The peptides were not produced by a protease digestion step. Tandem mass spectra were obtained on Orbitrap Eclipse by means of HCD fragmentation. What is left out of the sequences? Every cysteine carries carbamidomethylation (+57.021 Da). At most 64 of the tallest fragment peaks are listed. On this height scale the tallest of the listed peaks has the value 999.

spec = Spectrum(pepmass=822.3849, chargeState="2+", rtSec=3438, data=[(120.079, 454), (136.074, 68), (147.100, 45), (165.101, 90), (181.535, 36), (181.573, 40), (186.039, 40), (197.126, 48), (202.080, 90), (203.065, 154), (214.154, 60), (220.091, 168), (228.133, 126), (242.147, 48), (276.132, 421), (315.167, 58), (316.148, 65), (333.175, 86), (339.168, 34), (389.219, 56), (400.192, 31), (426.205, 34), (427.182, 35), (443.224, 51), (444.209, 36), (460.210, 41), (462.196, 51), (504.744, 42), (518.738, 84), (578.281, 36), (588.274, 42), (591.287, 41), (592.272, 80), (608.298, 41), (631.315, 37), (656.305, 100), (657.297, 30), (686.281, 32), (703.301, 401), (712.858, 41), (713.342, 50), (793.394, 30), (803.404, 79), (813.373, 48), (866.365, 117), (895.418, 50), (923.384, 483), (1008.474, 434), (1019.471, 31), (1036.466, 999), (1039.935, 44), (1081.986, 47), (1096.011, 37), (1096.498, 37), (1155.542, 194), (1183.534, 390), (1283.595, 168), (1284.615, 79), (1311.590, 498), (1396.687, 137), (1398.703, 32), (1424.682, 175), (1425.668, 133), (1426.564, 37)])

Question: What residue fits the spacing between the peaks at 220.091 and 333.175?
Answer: Between the peaks lies a gap of 113.084, matching leucine or isoleucine (L/I), for which the residue mass is 113.084.

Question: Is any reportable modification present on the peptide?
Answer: No, none to report.

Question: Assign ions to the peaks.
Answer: 120.079 [imm(F)], 136.074 [imm(Y)], 202.080 [y2-H2O], 203.065 [y2-NH3], 220.091 [y2], 228.133 [int IN], 276.132 [int FQ], 315.167 [y3-H2O], 316.148 [y3-NH3], 333.175 [y3], 389.219 [int IFQ], 400.192 [b4], 443.224 [y4-H2O], 444.209 [y4-NH3], 462.196 [b9^2], 518.738 [b10^2], 588.274 [b6], 592.272 [b11^2], 608.298 [y5], 656.305 [b12^2], 686.281 [b7-NH3], 703.301 [b7], 813.373 [prec-H2O^2], 866.365 [b8], 923.384 [b9], 1008.474 [a10], 1036.466 [b10], 1155.542 [a11], 1183.534 [b11], 1283.595 [a12], 1311.590 [b12], 1396.687 [a13], 1424.682 [b13]

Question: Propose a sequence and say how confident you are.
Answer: AGDRSTDYGIFQINS
Estimated confidence: 0.99
Other candidates: none

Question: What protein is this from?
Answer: Lysozyme C (LYZ, P61626), residues 65 to 79.

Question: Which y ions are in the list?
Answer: y2, y3 and y5.